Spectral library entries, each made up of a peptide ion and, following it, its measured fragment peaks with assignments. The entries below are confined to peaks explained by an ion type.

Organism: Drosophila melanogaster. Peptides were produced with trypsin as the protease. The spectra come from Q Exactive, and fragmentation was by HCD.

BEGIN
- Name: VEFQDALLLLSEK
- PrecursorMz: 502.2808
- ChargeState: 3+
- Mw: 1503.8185
mass, relative abundance, Ion
101.0711, 94, imm Q
102.0553, 191, imm E
120.0809, 908, imm F
129.1025, 459, y1-H2O
130.0864, 284, y1-NH3
147.1126, 639, y1
199.0715, 102, internal-SE-H2O
199.1806, 999, internal-LL-CO
201.1236, 364, a2
217.0822, 133, internal-SE
227.1755, 519, internal-LL
229.1181, 409, b2
244.0929, 171, internal-QD
258.1444, 275, y2-H2O
276.1333, 149, internal-FQ
300.1557, 134, internal-DAL
315.1293, 122, internal-QDA
345.1784, 84, y3-H2O
363.1871, 879, y3
391.1620, 220, internal-FQD
458.2597, 98, y4-H2O
476.2718, 746, y4
589.3552, 740, y5
619.2731, 157, b5
690.3072, 117, b6
702.4413, 492, y6
815.5222, 118, y7
END
Match probability: 99%

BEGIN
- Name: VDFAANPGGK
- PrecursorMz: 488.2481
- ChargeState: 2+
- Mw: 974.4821
mass, relative abundance, Ion
120.0807, 800, imm F
129.1020, 165, y1-H2O
130.0862, 43, y1-NH3
147.1125, 73, y1
155.0811, 42, internal-PG
186.0873, 22, internal-AN
186.1231, 39, y2-H2O
187.1074, 261, a2
191.1174, 108, internal-FA-CO
204.1339, 66, y2
212.1027, 64, internal-NP
215.1022, 300, b2
219.1125, 95, internal-FA
235.1066, 92, internal-DF-CO
257.1233, 34, internal-AAN
261.1546, 72, y3
263.1016, 66, internal-DF
290.1494, 30, internal-FAA
334.1390, 60, internal-DFA
340.1983, 68, y4-H2O
358.2076, 999, y4
362.1714, 56, b3
404.1922, 21, internal-FAAN
405.1778, 23, internal-DFAA
455.2247, 61, y5-NH3
472.2501, 158, y5
526.2623, 26, y6-NH3
543.2875, 370, y6
614.3239, 371, y7
761.3926, 253, y8
876.4180, 135, y9
END
Match probability: 99%

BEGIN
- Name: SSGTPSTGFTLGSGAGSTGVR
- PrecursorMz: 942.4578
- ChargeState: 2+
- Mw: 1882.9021
mass, relative abundance, Ion
120.0807, 140, imm F
131.0813, 145, internal-GT-CO
159.0760, 132, internal-GT
175.0711, 140, b2
175.1189, 338, y1
185.0919, 175, internal-PS
214.0820, 246, b3-H2O
268.1284, 174, internal-TPS-H2O
286.1391, 132, internal-TPS
315.1299, 145, b4-H2O
333.1404, 168, b4
343.1605, 112, internal-SGTP
490.2292, 216, internal-PSTGF
576.3116, 191, y6
704.3669, 307, y8
767.3810, 118, y17-H2O(2+)
776.3931, 464, y17(2+)
791.4013, 265, y9
848.4197, 999, y10
961.5040, 468, y11
1062.5518, 626, y12
1209.6080, 248, y13
1266.6449, 513, y14
1367.6962, 177, y15
1454.7104, 171, y16
1551.7760, 474, y17
END
Match probability: 99%

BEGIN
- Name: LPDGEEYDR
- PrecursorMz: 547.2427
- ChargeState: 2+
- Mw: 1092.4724
mass, relative abundance, Ion
102.0551, 93, imm E
112.0872, 78, imm R-NH3
136.0756, 331, imm Y
175.1187, 460, y1
183.1491, 171, a2
211.1434, 57, b2
399.1504, 79, internal-PDGE
436.1862, 59, y3-NH3
453.2081, 153, y3
481.6916, 127, y8-H2O(2+)
490.7003, 638, y8(2+)
582.2512, 197, y4
768.3149, 719, y6
865.3297, 62, y7-H2O
883.3417, 999, y7
980.3949, 261, y8
END
Match probability: 99%